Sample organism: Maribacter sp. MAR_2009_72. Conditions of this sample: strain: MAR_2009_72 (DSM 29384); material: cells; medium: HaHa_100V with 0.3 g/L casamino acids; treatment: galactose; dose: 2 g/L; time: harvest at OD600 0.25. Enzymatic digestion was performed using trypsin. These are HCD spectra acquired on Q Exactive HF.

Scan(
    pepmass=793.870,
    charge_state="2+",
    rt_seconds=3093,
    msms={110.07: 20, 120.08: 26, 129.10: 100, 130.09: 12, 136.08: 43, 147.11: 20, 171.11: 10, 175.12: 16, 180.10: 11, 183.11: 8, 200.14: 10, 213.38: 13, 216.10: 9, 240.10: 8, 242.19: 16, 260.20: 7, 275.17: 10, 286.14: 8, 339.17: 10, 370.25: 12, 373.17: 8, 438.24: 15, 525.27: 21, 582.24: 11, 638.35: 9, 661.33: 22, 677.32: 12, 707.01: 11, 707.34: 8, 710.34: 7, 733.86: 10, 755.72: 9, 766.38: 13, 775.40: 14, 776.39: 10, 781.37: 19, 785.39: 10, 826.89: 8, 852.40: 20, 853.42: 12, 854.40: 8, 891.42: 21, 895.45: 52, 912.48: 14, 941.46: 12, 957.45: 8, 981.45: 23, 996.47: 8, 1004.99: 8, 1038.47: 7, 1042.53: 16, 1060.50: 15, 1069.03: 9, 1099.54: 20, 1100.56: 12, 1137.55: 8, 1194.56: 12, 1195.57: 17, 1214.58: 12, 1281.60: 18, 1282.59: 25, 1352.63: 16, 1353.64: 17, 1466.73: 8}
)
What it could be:
- LGDSDGFGAEISYQK 99%
Mods: none
Elemental formula: C69H103N17O26
Theoretical neutral mass: 1585.7260 Da
Explained intensity: 39%
Backbone bonds with an ion: 11 of 14
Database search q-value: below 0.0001
Observed mass: 1585.725 Da
Ions assigned:
147.11 → y1+
275.17 → y2+
438.24 → y3+
525.27 → y4+
638.35 → y5+
895.45 → y8+
1042.53 → y9+
1099.54 → y10+
1214.58 → y11+
171.11 → b2+
286.14 → b3+
373.17 → b4+
129.10 → y1-H2O+
130.09 → y1-NH3+
120.08 → imm. F
136.08 → imm. Y